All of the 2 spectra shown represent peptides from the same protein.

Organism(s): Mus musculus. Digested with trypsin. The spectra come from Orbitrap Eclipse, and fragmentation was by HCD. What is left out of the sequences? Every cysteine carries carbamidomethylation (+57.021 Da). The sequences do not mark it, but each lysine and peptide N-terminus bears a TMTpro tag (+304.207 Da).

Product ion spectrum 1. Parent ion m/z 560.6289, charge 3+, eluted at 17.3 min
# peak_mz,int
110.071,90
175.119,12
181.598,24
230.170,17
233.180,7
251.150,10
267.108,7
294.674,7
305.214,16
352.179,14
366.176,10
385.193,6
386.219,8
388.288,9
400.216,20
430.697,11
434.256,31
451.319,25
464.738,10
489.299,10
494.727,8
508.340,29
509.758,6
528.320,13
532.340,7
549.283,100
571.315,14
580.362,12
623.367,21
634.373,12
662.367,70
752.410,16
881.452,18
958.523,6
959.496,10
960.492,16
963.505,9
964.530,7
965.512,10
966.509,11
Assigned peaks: H immonium at 110.071, internal LH at 251.150, internal HE at 267.108, cleaved tag at 305.214, internal DLH at 366.176, b4++ at 400.216, b1+ at 434.256, y1+ at 451.319, b5++ at 464.738, y2+ at 508.340, y6++ at 509.758, b2+ at 549.283, y3+ at 623.367, a3+ at 634.373, b3+ at 662.367, y4+ at 752.410, y5+ at 881.452
Best candidate: EDLHEEDGK [firm]

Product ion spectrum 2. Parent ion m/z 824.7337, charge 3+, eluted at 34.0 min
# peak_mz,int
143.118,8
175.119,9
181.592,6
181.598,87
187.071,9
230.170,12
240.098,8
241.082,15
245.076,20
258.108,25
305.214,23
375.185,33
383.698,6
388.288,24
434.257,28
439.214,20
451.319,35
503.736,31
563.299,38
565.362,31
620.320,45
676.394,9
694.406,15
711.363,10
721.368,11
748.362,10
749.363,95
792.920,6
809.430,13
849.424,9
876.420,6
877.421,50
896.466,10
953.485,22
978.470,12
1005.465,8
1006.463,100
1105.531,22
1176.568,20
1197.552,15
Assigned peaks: internal EG at 187.071, internal EQ-H2O at 240.098, internal DE at 245.076, internal EQ at 258.108, cleaved tag at 305.214, b1+ at 434.257, y1+ at 451.319, b2+ at 563.299, y2+ at 565.362, b3+ at 620.320, y3-H2O+ at 676.394, y3+ at 694.406, a4+ at 721.368, b4+ at 749.363, y4+ at 809.430, a5+ at 849.424, b5+ at 877.421, y5+ at 896.466, y6+ at 953.485, a6+ at 978.470, b6+ at 1006.463, b7+ at 1105.531, b8+ at 1176.568, y8+ at 1197.552
Best candidate: EEGEQEVAVDEGSDENK [firm]

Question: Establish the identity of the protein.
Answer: High mobility group nucleosome-binding domain-containing protein 5 (Hmgn5, Q9JL35).

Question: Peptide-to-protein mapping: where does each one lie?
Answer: EDLHEEDGK (255-263), EEGEQEVAVDEGSDENK (364-380).

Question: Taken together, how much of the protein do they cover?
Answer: The peptides include 26 of the 406 residues of the protein (6%).